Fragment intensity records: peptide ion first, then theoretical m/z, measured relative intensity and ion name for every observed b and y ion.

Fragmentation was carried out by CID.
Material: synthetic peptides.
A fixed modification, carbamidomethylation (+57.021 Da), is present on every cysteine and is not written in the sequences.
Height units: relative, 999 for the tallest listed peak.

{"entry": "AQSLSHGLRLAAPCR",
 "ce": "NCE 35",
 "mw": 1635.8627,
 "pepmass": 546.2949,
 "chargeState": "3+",
 "msms": [[168.078, 1, "y2^2"], [175.119, 9, "y1"], [200.103, 48, "b2"], [252.123, 12, "y4^2"], [287.135, 21, "b3"], [312.659, 3, "b6^2"], [335.150, 4, "y2"], [341.169, 10, "b7^2"], [344.184, 3, "y6^2"], [397.711, 4, "b8^2"], [400.219, 9, "b4"], [422.235, 12, "y7^2"], [432.202, 24, "y3"], [475.762, 31, "b9^2"], [478.777, 24, "y8^2"], [487.251, 13, "b5"], [503.239, 36, "y4"], [507.287, 69, "y9^2"], [532.304, 55, "b10^2"], [567.823, 49, "b11^2"], [574.277, 19, "y5"], [575.817, 95, "y10^2"], [603.341, 38, "b12^2"], [619.333, 240, "y11^2"], [624.310, 15, "b6"], [675.875, 165, "y12^2"], [681.331, 41, "b7"], [687.361, 29, "y6"], [719.391, 999, "y13^2"], [731.883, 20, "b14^2"], [783.420, 4, "y14^2"], [794.416, 6, "b8"], [843.462, 2, "y7"], [950.517, 1, "b9"], [956.546, 1, "y8"], [1063.601, 1, "b10"], [1134.638, 1, "b11"]]}

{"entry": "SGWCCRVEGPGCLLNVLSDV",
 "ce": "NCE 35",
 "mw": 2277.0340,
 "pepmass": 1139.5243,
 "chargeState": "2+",
 "msms": [[331.140, 7, "b3"], [433.229, 37, "y4"], [491.171, 16, "b4"], [532.298, 39, "y5"], [595.247, 51, "b10^2"], [623.758, 17, "b11^2"], [646.341, 102, "y6"], [703.774, 28, "b12^2"], [759.425, 63, "y7"], [760.316, 73, "b13^2"], [807.302, 146, "b6"], [814.427, 50, "y15^2"], [816.858, 70, "b14^2"], [872.509, 70, "y8"], [873.879, 128, "b15^2"], [894.443, 60, "y16^2"], [906.371, 374, "b7"], [974.458, 133, "y17^2"], [979.955, 762, "b17^2"], [1023.471, 348, "b18^2"], [1032.539, 94, "y9"], [1035.413, 999, "b8"], [1067.498, 126, "y18^2"], [1080.985, 551, "b19^2"], [1089.561, 77, "y10"], [1092.435, 447, "b9"], [1096.008, 112, "y19^2"], [1186.614, 295, "y11"], [1189.488, 68, "b10"], [1243.635, 617, "y12"], [1246.509, 90, "b11"], [1372.678, 165, "y13"], [1406.540, 130, "b12"], [1471.746, 51, "y14"], [1519.624, 207, "b13"], [1627.847, 40, "y15"], [1632.708, 436, "b14"], [1746.751, 127, "b15"], [1787.878, 35, "y16"], [1845.819, 121, "b16"], [1947.909, 5, "y17"], [1958.903, 2, "b17"]]}

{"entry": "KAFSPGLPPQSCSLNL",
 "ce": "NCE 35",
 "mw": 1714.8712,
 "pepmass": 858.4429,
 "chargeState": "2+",
 "msms": [[246.145, 2, "y2"], [347.208, 14, "b3"], [359.229, 5, "y3"], [399.729, 2, "b8^2"], [434.240, 50, "b4"], [446.261, 6, "y4"], [448.255, 3, "b9^2"], [512.285, 3, "b10^2"], [531.293, 3, "b5"], [588.314, 12, "b6"], [606.292, 11, "y5"], [679.332, 5, "b13^2"], [693.324, 16, "y6"], [701.398, 999, "b7"], [735.874, 74, "b14^2"], [792.896, 155, "b15^2"], [798.451, 17, "b8"], [821.382, 5, "y7"], [895.504, 3, "b9"], [918.435, 17, "y8"], [1015.488, 996, "y9"], [1023.562, 30, "b10"], [1110.594, 18, "b11"], [1128.572, 16, "y10"], [1185.593, 5, "y11"], [1270.625, 23, "b12"], [1282.646, 123, "y12"], [1357.657, 10, "b13"], [1369.678, 61, "y13"], [1470.741, 40, "b14"], [1516.746, 6, "y14"], [1587.784, 1, "y15"]]}

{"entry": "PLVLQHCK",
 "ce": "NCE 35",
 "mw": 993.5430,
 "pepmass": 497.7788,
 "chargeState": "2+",
 "msms": [[147.113, 23, "y1"], [211.144, 506, "b2"], [286.634, 5, "y4^2"], [307.143, 292, "y2"], [310.213, 302, "b3"], [343.176, 16, "y5^2"], [344.711, 4, "b6^2"], [392.710, 192, "y6^2"], [423.297, 98, "b4"], [424.726, 123, "b7^2"], [444.202, 242, "y3"], [449.252, 185, "y7^2"], [551.355, 74, "b5"], [572.261, 229, "y4"], [685.345, 731, "y5"], [688.414, 257, "b6"], [784.413, 999, "y6"], [848.445, 138, "b7"], [897.497, 117, "y7"]]}

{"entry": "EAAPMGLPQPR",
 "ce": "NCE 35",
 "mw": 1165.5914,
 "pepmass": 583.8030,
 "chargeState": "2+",
 "msms": [[175.119, 10, "y1"], [201.087, 19, "b2"], [272.124, 104, "b3"], [272.172, 104, "y2"], [334.198, 1, "y6^2"], [369.177, 9, "b4"], [400.230, 20, "y3"], [448.245, 999, "y8^2"], [483.763, 267, "y9^2"], [497.283, 517, "y4"], [500.217, 29, "b5"], [519.282, 3, "y10^2"], [557.239, 25, "b6"], [610.367, 49, "y5"], [667.389, 160, "y6"], [670.323, 133, "b7"], [767.376, 4, "b8"], [798.429, 18, "y7"], [895.434, 293, "b9"], [895.482, 293, "y8"], [966.519, 21, "y9"], [992.487, 3, "b10"], [1037.556, 2, "y10"]]}